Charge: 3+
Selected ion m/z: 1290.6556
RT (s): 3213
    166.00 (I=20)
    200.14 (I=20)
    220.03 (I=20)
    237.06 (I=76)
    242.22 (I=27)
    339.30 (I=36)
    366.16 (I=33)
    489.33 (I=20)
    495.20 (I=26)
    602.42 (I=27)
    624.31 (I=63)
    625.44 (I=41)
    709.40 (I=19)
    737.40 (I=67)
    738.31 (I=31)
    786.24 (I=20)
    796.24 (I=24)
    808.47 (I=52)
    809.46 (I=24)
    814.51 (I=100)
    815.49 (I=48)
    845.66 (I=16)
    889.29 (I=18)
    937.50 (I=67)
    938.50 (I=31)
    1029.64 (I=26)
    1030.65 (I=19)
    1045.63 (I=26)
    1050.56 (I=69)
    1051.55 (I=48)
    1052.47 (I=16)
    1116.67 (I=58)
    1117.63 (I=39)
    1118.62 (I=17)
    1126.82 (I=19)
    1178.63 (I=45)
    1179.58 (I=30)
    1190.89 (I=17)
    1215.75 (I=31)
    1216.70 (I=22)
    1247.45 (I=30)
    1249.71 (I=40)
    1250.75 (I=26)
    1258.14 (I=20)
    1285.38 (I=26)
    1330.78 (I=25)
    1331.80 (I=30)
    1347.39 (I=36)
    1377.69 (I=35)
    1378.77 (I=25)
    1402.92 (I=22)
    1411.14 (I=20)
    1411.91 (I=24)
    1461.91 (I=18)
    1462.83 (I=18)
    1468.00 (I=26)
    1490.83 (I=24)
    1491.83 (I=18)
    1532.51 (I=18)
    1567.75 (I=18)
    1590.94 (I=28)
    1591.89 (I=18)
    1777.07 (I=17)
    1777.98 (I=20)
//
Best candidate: VHEEEIAELQAQIQYAQISVEMDVSSKPDLSAALK
Estimated confidence: 0.99
PTMs: none | Precursor error: +1.2 ppm | Share of listed intensity explained: 77% | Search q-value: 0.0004 | Source protein: Neurofilament light polypeptide (Nefl, P08551) | Residues: 226-260
Labelled peaks: 237.06: b(2), 242.22: y(2)-H2O, 366.16: b(3), 489.33: y(5), 495.20: b(4), 602.42: y(6), 624.31: b(5), 709.40: a(6), 737.40: b(6), 738.31: b(6) iso1, 796.24: y(15)++, 808.47: b(7), 809.46: b(7) iso1, 814.51: y(8), 815.49: y(8) iso1, 845.66: y(16)++, 889.29: y(17)++, 937.50: b(8), 938.50: b(8) iso1, 1029.64: y(10), 1030.65: y(10) iso1, 1050.56: b(9), 1051.55: b(9) iso1, 1116.67: y(11), 1117.63: y(11) iso1, 1126.82: y(21)++, 1178.63: b(10), 1179.58: b(10) iso1, 1190.89: y(22)++, 1215.75: y(12), 1216.70: y(12) iso1, 1247.45: y(23)++, 1249.71: b(11), 1250.75: b(11) iso1, 1330.78: y(13), 1377.69: b(12) or b(24)++, 1411.14: y(26)++, 1461.91: y(14), 1490.83: b(13), 1491.83: b(13) iso1, 1567.75: y(29)++, 1590.94: y(15), 1591.89: y(15) iso1, 1777.07: y(17), 1777.98: y(17) iso1

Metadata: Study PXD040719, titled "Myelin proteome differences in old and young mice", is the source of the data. Sample organism: Mus musculus. The proteins were cleaved with trypsin. The instrument was Orbitrap Fusion Lumos, and the fragmentation method was HCD. MS2 resolution: low (0.5 m/z tolerance).